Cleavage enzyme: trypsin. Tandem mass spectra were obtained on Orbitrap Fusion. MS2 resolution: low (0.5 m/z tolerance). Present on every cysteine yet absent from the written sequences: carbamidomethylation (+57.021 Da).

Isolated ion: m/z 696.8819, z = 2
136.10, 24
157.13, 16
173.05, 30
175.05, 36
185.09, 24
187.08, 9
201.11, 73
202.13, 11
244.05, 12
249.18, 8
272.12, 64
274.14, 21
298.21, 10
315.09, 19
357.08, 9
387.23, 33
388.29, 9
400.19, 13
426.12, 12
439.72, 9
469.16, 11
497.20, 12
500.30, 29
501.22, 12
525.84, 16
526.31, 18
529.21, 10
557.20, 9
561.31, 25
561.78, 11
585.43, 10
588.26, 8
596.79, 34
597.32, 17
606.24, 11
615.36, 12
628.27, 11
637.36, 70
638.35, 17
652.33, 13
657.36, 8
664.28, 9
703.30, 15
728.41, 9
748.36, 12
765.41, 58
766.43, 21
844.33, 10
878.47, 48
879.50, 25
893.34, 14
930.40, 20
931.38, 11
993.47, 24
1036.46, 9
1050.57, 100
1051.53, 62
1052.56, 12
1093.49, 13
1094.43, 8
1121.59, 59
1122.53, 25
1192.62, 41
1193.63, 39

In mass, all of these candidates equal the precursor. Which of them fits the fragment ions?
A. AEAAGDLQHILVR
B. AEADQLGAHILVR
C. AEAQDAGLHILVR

A (AEAAGDLQHILVR). For the b and y ions, the match counts are 21 for A, 16 for B and 17 for C.

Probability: 0.99
What each peak is: 157.13 y1-18 | 173.05 a2 | 175.05 y1 | 201.11 b2 | 244.05 a3 | 272.12 b3 | 274.14 y2 | 315.09 a4 | 387.23 y3 | 388.29 y3+i | 400.19 b5 | 439.72 y7^2 | 497.20 b6-18 | 500.30 y4 | 501.22 y4+i | 525.84 y9^2 | 561.31 y10^2 | 596.79 y11^2 | 628.27 b7 | 637.36 y5 | 638.35 y5+i | 748.36 y6-17 | 765.41 y6 | 766.43 y6+i | 878.47 y7 | 879.50 y7+i | 893.34 b9 | 993.47 y8 | 1050.57 y9 | 1051.53 y9+i | 1121.59 y10 | 1122.53 y10+i | 1192.62 y11